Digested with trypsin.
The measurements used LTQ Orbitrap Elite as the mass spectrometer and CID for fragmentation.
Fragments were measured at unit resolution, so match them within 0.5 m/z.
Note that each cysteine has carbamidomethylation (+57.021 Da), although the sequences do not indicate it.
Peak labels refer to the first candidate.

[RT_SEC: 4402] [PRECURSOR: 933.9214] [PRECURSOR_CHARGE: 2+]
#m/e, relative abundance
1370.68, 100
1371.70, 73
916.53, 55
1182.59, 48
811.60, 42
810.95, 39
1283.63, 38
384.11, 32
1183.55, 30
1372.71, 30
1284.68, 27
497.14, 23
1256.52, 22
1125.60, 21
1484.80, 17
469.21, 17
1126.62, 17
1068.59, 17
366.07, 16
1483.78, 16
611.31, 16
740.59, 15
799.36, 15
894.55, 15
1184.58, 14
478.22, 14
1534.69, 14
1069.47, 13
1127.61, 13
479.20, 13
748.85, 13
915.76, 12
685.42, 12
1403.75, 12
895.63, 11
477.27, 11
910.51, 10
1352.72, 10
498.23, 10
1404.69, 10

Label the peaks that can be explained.
y5 (611.31); y10 (1068.59); y11 +G (1125.60); y12 +G (1182.59); y13 +T (1283.63); y14 +S (1370.68); y15 +I (1483.78); y16++ +H (810.95); b3 +MDH (384.11); b4 +I (497.14); b6 +ST (685.42); b8 +GG (799.36); b13 (1256.52); b14 +F (1403.75); b15 +M (1534.69); y14-H2O (1352.72); b3-H2O (366.07); a4 (469.21); b4 isotope (498.23); y10 isotope (1069.47); y11 isotope (1126.62); y12 isotope (1183.55); y13 isotope (1284.68); y14 isotope (1371.70); b14 isotope (1404.69); y15 isotope (1484.80)

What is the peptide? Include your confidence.
MDHISTGGGASLEFMEGK
Match confidence: very strong, 99%

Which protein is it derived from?
Phosphoglycerate kinase (pgk, A0A7W0C0J8), residues 366 to 383.

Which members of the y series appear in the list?
y5, y10, y11, y12, y13, y14, y15 and y16.

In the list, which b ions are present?
b3, b4, b6, b8, b13, b14 and b15.

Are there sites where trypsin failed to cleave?
No missed sites.